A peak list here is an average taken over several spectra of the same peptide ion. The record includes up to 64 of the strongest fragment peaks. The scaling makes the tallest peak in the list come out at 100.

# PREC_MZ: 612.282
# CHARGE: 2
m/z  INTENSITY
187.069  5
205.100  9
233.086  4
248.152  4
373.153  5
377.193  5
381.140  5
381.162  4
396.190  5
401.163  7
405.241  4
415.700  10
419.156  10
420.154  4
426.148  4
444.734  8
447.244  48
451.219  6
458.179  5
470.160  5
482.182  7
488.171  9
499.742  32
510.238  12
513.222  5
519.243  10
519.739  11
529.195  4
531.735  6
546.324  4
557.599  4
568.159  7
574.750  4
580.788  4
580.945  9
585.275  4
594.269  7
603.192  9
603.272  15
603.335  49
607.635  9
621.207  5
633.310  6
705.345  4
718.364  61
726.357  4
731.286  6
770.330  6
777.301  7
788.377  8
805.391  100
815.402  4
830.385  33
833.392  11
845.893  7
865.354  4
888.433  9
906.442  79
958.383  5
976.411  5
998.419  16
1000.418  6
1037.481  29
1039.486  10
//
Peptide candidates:
#1 GEMTSDGVAQTK (confident)
PTMs: none | Monoisotopic mass: 1222.5500 Da | Share of listed intensity explained: 63% | Residues the ladder does not order: G1-E2, A9-Q10, T11-K12
Marked peaks: 187.069 b2, 248.152 y2, 419.156 b4, 420.154 b4 iso1, 447.244 y4, 488.171 b5-18, 510.238 y10-18(2+), 519.243 y10(2+), 519.739 y10(2+) iso1, 546.324 y5, 574.750 y11-18(2+), 603.192 b6-18, 603.272 prec-18(2+), 603.335 y6, 621.207 b6, 718.364 y7, 777.301 b8, 788.377 y8-17, 805.391 y8, 888.433 y9-18, 906.442 y9, 958.383 b10-18, 976.411 b10, 1037.481 y10

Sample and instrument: Taxonomy: Zea mays. Precursor fragmentation: CID.